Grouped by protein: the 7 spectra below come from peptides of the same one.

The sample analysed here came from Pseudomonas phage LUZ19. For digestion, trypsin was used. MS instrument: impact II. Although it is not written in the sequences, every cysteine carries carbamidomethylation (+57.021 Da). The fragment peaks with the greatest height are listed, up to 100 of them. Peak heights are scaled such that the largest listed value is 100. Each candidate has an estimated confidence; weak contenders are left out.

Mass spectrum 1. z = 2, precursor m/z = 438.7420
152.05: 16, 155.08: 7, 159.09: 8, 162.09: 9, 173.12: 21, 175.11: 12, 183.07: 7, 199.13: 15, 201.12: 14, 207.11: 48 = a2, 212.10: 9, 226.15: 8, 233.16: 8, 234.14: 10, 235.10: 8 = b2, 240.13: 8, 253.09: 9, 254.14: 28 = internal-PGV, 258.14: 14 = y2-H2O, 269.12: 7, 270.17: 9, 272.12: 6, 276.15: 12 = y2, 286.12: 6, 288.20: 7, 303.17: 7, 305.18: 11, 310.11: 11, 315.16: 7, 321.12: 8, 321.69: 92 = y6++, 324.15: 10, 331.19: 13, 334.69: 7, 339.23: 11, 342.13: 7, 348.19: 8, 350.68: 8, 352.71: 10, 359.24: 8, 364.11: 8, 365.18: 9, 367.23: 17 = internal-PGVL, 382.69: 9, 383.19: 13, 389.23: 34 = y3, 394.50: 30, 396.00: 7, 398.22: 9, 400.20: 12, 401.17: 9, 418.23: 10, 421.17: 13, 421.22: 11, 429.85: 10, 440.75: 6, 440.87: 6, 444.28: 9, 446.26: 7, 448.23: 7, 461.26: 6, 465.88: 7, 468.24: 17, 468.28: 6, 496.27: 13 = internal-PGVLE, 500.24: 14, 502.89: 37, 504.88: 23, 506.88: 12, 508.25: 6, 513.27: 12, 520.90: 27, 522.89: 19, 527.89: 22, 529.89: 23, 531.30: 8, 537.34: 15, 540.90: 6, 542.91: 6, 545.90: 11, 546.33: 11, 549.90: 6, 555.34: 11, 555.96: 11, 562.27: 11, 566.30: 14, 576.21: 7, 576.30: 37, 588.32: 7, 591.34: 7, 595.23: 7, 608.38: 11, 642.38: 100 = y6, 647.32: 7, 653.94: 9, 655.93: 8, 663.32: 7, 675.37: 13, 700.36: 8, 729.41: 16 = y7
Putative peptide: FSPGVLEK
Confidence: fairly confident, 90%

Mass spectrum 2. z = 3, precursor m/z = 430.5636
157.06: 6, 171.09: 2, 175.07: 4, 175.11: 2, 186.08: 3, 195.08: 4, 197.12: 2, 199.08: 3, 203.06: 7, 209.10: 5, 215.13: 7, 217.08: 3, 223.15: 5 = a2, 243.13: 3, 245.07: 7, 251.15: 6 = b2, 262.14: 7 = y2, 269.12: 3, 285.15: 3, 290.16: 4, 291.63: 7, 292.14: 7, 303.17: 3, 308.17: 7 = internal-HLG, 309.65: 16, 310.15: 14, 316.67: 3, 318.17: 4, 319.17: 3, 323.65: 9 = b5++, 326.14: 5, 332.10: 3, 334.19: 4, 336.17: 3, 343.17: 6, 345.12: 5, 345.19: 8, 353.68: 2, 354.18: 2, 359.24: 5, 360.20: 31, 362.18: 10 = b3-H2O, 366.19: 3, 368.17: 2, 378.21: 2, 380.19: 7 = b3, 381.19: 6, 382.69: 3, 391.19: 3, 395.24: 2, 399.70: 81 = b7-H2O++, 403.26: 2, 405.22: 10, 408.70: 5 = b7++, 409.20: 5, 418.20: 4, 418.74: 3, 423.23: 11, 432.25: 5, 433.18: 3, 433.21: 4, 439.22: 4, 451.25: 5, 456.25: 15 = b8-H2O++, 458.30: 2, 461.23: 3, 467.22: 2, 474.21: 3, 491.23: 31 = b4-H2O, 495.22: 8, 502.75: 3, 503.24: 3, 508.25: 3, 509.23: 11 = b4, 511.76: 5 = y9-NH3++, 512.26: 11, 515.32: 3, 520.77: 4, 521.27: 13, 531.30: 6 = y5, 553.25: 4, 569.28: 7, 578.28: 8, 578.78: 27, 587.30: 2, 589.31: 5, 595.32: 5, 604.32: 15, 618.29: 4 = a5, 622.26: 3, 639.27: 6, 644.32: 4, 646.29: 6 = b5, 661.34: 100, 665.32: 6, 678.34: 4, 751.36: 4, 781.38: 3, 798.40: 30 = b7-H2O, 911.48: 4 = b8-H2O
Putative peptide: HLEEHLGIVDK
Confidence: fairly confident, 95%

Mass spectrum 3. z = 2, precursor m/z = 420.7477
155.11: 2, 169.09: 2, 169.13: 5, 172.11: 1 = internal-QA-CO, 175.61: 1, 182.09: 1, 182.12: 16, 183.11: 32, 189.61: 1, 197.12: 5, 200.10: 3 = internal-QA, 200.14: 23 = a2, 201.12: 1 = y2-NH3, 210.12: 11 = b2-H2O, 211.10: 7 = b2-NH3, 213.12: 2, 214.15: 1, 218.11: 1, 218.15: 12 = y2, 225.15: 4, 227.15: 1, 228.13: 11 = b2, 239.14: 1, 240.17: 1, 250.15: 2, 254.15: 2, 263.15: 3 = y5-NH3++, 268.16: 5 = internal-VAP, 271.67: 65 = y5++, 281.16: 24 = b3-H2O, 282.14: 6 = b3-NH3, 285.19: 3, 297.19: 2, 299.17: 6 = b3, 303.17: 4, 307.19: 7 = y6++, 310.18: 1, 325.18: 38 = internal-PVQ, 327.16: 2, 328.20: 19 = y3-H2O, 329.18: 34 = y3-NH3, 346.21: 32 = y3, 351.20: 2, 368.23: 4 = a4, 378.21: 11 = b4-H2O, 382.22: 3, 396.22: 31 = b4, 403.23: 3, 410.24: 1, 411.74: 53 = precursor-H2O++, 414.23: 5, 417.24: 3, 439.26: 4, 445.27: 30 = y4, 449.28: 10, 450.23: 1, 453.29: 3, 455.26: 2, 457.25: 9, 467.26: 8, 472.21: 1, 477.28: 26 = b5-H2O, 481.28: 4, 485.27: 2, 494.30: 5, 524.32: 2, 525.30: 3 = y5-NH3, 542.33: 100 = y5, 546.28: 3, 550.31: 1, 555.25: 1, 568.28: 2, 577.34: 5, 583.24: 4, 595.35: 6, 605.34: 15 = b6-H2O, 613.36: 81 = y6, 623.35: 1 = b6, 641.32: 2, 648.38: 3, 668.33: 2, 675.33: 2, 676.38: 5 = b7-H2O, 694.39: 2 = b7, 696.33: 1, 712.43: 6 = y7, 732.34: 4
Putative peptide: QVAPVQAK
Confidence: confident, 99%

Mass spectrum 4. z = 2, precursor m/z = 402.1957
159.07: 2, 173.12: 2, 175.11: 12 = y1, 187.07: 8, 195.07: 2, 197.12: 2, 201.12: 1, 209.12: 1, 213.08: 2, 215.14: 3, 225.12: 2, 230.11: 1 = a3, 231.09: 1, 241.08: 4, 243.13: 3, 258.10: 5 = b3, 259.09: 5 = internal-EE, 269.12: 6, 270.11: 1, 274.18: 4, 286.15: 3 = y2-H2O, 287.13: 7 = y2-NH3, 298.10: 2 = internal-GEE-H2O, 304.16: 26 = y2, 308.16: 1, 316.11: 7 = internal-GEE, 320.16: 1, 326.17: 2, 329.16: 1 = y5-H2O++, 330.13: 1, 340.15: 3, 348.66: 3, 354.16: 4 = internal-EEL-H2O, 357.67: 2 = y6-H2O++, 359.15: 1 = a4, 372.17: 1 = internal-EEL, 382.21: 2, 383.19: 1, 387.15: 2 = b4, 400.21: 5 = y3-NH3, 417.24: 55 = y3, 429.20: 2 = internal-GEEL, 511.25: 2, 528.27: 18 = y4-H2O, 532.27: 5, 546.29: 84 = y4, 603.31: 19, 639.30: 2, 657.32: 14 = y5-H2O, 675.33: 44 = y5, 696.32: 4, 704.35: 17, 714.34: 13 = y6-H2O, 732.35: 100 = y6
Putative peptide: AGEELER
Confidence: confident, 99%

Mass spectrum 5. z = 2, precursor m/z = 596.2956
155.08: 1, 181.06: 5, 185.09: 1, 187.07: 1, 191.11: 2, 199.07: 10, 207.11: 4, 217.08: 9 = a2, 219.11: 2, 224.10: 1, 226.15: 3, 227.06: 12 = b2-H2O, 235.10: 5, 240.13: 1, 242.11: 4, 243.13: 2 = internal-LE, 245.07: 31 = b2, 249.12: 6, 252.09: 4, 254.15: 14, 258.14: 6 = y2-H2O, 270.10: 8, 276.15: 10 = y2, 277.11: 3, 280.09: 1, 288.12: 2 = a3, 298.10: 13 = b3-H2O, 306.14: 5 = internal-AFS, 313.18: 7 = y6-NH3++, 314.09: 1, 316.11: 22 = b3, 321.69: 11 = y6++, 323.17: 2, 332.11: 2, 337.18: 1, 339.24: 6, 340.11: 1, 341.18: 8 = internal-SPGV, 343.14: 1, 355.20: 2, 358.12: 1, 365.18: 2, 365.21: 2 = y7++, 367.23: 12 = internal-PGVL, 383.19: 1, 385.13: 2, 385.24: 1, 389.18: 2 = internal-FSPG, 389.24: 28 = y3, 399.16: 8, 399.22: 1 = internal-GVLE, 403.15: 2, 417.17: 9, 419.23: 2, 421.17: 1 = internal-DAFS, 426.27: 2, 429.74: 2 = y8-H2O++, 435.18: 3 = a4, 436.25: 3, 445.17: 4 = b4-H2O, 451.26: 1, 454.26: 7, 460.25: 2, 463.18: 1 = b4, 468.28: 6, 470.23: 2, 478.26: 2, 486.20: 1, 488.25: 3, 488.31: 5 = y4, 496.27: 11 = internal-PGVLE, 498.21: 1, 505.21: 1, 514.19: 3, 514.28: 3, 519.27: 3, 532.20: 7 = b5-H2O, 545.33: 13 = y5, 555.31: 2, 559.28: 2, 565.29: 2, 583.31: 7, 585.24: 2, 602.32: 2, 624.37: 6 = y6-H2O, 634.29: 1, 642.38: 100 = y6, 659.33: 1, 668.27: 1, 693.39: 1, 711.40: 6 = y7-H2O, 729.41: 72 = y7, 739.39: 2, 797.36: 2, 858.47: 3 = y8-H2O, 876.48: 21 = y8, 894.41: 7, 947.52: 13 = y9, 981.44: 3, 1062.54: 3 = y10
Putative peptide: EDAFSPGVLEK
Confidence: confident, 99%

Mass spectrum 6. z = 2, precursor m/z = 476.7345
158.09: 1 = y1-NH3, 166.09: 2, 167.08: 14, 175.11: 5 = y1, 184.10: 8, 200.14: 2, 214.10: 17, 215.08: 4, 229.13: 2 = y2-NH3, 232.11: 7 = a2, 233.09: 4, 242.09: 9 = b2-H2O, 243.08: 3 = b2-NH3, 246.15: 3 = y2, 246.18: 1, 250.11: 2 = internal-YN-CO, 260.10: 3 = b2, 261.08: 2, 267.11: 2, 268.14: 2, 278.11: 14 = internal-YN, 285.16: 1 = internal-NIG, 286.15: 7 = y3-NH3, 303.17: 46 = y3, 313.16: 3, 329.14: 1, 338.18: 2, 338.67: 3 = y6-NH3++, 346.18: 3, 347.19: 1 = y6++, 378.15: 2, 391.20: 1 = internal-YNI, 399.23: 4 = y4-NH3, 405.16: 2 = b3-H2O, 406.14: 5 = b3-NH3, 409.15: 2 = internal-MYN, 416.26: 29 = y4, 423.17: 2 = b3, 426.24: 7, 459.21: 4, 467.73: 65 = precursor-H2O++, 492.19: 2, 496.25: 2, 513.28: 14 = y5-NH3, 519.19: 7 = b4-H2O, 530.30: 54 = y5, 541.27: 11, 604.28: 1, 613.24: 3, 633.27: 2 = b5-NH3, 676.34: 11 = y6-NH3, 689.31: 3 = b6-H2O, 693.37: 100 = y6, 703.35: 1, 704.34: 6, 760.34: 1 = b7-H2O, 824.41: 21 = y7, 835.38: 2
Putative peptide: QMYNIGAR
Confidence: confident, 99%

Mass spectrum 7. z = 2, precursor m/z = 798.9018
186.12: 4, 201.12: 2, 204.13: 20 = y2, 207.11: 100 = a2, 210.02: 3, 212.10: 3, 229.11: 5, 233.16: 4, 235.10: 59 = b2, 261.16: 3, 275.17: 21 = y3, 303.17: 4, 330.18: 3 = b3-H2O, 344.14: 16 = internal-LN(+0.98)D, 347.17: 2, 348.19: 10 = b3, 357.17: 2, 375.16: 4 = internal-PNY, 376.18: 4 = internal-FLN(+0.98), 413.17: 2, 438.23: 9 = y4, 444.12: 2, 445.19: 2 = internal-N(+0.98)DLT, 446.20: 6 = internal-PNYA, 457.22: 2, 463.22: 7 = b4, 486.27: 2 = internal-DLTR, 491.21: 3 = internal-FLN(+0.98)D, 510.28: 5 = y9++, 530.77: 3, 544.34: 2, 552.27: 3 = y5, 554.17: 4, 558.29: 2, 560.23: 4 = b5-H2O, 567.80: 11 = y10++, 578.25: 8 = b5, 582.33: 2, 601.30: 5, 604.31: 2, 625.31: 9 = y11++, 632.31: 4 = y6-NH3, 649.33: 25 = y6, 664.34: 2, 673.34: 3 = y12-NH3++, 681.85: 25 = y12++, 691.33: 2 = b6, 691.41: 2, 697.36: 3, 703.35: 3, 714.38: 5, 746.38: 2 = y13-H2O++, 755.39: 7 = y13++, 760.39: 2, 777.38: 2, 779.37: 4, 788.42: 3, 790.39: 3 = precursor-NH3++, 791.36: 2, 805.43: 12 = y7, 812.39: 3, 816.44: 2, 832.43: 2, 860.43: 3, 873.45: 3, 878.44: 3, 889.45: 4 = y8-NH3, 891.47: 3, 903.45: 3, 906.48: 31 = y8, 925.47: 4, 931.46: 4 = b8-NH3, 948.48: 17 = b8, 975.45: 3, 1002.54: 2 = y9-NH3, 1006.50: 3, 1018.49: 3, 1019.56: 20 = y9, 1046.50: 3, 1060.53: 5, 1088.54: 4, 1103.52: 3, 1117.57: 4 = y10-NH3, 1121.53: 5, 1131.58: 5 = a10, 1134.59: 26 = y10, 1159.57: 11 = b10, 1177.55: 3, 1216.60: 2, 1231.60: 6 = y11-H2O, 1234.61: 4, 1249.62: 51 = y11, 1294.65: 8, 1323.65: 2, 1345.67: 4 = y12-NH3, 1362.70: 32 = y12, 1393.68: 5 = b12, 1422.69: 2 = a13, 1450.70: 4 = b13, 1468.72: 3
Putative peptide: SFLN(+0.98)DLTRPNYAGK
Confidence: confident, 99%

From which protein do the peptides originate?
Major capsid protein (gp32, A9J7B7).

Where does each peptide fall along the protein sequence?
SFLNDLTRPNYAGK (2-15), HLEEHLGIVDK (22-32), AGEELER (70-76), EDAFSPGVLEK (147-157), FSPGVLEK (150-157), QVAPVQAK (285-292), QMYNIGAR (308-315).

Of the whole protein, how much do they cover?
That is 59 of 335 residues, so 18%.